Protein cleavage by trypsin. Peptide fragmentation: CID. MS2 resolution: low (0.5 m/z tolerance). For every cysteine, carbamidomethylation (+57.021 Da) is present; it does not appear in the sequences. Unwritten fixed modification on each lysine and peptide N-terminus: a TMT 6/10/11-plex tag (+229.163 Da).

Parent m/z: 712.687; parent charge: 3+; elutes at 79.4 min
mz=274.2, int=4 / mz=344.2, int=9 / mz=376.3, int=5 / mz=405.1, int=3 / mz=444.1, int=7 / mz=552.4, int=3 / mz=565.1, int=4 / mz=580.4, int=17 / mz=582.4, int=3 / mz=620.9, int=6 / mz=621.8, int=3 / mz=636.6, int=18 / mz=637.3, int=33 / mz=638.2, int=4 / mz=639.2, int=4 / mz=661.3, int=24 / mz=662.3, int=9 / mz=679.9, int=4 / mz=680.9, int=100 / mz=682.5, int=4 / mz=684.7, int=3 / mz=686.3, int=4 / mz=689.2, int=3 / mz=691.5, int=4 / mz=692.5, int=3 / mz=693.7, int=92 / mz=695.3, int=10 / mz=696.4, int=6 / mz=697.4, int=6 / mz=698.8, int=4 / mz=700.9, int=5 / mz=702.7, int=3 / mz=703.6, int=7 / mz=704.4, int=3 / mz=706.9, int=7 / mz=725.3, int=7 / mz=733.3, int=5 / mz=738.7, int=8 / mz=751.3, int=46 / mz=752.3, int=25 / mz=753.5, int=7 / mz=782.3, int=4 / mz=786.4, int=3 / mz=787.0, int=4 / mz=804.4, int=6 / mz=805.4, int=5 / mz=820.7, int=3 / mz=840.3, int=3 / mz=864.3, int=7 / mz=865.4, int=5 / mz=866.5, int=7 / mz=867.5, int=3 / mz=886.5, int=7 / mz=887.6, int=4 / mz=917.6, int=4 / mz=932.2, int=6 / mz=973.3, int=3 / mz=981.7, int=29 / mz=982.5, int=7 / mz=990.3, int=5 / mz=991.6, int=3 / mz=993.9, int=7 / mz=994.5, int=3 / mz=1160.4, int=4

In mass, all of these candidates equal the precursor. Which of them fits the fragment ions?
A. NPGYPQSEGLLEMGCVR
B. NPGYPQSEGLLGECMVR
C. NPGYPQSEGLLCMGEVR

Candidate B: NPGYPQSEGLLGECMVR.

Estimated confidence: confident
Ion assignments:
y2: 274.2
y6: 751.3
y7: 864.3
y10 2+: 582.4
b1: 344.2
b4: 661.3
b6: 886.5
b9 2+: 580.4
b10 2+: 637.3
b11 2+: 693.7
b13 2+: 786.4
b16 2+: 981.7
y6-H2O: 733.3
y12-H2O 2+: 680.9
b4 13C: 662.3
y6 13C: 752.3
b6 13C: 887.6